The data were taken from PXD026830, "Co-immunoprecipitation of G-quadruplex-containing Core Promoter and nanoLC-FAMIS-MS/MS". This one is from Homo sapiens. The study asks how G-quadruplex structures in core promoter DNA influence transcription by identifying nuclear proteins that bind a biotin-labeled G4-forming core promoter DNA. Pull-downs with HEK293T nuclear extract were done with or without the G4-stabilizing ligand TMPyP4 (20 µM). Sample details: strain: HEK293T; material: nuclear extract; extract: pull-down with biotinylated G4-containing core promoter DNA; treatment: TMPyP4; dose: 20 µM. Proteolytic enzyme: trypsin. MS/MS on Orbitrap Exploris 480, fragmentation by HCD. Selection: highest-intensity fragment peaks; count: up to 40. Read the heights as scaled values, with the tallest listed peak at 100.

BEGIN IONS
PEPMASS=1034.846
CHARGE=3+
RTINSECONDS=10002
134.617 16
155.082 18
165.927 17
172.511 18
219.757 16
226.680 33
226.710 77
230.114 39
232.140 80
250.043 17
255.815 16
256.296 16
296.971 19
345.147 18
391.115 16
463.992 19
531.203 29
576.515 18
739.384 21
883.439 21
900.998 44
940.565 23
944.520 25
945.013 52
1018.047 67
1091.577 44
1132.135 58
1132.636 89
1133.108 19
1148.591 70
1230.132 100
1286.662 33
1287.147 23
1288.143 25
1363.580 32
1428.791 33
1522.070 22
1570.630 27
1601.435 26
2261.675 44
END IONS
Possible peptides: {"ATENDIYNFFSPLNPMRVHIEIGPDGR": 0.90}
Elemental formula: C138H208N38O42S | Monoisotopic mass: 3101.5029 Da | Matched intensity: 37% | Protein's organism: Homo sapiens | Residues the ladder does not order: A1-D5, P12-D25, G26-R27
Peak identities: 232.140 y2 +GR, 900.998 y16++, 944.520 y17++ +S, 1018.047 y18++ +F, 1091.577 y19++ +F, 1148.591 y20++ +N, 1230.132 y21++ +Y, 1286.662 y22++ +I, 531.203 b5, 155.082 b2-H2O